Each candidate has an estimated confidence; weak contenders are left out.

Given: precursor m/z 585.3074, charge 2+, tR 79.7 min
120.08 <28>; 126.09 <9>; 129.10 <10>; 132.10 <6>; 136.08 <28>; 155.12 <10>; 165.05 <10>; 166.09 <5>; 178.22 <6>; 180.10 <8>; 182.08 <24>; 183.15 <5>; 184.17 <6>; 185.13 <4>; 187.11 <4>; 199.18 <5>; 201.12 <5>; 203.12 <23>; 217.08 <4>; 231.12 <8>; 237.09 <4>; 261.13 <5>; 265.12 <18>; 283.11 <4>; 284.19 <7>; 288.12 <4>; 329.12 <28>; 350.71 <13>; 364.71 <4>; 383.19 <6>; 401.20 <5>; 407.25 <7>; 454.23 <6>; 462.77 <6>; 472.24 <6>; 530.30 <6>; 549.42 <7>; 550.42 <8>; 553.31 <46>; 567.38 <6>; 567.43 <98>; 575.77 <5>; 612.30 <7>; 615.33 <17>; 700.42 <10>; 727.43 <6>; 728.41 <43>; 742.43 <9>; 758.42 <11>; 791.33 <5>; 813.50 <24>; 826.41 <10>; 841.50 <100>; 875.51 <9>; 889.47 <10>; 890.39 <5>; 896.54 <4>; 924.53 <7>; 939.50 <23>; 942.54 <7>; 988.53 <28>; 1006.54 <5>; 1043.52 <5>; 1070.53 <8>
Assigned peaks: y1 at 182.08 | y2 at 329.12 | y6 at 826.41 | y7 at 939.50 | y8 at 1070.53 | b2 at 231.12 | b5 at 615.33 | b6 at 728.41 | b6 2+ at 364.71 | b7 at 841.50 | b8 at 988.53 | y2-CH4SO at 265.12 | y8-CH4SO at 1006.54 | b8-CH4SO at 924.53 | a2 at 203.12 | a6 at 700.42 | a7 at 813.50 | p-CH4SO 2+ at 553.31 | int. LM(ox) at 261.13 | Y immonium at 136.08
Match: VMIRDILM(ox)Y
Conf.: very strong, 99%
Modified residues: oxidation on M8
Monoisotopic mass: 1168.5984 Da
Precursor mass error: +1.5 ppm
Species: Homo sapiens

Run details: organism=Homo sapiens. Recorded for this sample: extract: HLA-I bound peptides (immunoprecipitation). The peptides went into the measurement without being digested by a protease. Instrument and fragmentation method: Orbitrap Fusion Lumos, HCD.